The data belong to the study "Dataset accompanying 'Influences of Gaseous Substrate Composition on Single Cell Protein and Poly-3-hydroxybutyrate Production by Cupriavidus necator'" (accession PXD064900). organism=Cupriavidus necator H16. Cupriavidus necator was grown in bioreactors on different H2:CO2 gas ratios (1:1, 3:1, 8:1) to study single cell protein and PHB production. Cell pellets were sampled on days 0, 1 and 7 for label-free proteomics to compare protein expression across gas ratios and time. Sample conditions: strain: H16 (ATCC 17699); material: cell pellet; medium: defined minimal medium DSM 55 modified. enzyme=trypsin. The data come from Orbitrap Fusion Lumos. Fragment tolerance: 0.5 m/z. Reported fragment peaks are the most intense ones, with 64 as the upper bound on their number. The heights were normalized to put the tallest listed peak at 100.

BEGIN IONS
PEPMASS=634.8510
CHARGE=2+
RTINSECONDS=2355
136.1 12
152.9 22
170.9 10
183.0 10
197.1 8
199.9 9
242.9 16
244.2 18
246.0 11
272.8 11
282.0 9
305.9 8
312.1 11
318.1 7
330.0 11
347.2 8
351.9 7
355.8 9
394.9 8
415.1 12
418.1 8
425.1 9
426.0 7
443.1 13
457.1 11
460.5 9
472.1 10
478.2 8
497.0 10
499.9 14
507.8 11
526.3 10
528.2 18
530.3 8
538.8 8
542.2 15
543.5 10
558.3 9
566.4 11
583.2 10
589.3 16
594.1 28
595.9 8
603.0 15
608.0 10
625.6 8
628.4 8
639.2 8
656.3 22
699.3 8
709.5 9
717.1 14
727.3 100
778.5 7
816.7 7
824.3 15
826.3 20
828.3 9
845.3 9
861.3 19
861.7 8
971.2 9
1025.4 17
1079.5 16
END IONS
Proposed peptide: EAEIVAQAGRPK
Certainty: firm, 99%
Modifications: none; Theoretical neutral mass: 1267.6884 Da; Precursor error: -0.8 ppm; Intensity explained: 35%; Bonds covered: 7 of 11; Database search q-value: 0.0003; Protein match: Protein translocase subunit SecA (secA, Q0K6N3); Location: 490-501; Protein's organism: Cupriavidus necator
Peaks accounted for: 183.0 = b2-18 | 244.2 = y2 | 312.1 = b3-18 | 330.0 = b3 | 415.1 = a4 | 425.1 = b4-18 | 443.1 = b4 | 457.1 = y4 | 528.2 = y5 | 542.2 = b5 | 656.3 = y6 | 727.3 = y7 | 826.3 = y8 | 1025.4 = b10